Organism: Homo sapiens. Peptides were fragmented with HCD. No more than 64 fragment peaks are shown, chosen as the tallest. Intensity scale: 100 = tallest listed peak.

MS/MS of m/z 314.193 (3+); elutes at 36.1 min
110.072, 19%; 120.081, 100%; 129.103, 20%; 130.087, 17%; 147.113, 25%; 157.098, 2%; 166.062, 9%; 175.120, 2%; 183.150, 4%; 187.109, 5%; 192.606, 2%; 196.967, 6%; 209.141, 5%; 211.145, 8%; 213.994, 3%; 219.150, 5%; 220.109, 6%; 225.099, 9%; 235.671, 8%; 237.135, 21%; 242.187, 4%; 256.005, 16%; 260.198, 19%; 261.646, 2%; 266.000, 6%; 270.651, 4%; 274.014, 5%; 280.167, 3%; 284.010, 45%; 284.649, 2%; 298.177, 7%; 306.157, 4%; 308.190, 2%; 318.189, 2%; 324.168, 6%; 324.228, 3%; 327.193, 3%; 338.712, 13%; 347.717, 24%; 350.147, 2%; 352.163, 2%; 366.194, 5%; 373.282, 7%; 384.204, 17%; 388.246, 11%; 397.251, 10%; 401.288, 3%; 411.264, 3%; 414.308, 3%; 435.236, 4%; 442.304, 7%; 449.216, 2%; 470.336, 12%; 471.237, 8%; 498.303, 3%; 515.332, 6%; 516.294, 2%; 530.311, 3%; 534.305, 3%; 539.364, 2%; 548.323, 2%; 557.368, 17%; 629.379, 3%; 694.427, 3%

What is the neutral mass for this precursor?
It comes to 939.557 Da, via (m/z − 1.00728) × 3.

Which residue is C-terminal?
Lysine (K)

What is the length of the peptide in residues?
8 residues.

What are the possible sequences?
FVHSPLLK
P(correct): 99%
Runners-up: none

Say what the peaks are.
immonium H (110.072); immonium F (120.081); y1-H2O (129.103); y1-NH3 (130.087); y1 (147.113); internal PL-CO (183.150); b3++ (192.606); internal VH-CO (209.141); internal PL (211.145); a2 (219.150); internal HS (225.099); y4++ (235.671); internal VH (237.135); y2-H2O (242.187); y2 (260.198); internal SPL-H2O (280.167); b5++ (284.649); internal SPL (298.177); internal VHS-H2O (306.157); precursor-H2O+++ (308.190); internal VHS (324.168); internal PLL (324.228); y6-H2O++ (338.712); y6++ (347.717); b3-H2O (366.194); y3 (373.282); b3 (384.204); y7-H2O++ (388.246); y7++ (397.251); internal SPLL (411.264); internal HSPL (435.236); y4 (470.336); b4 (471.237); y5 (557.368); y6 (694.427)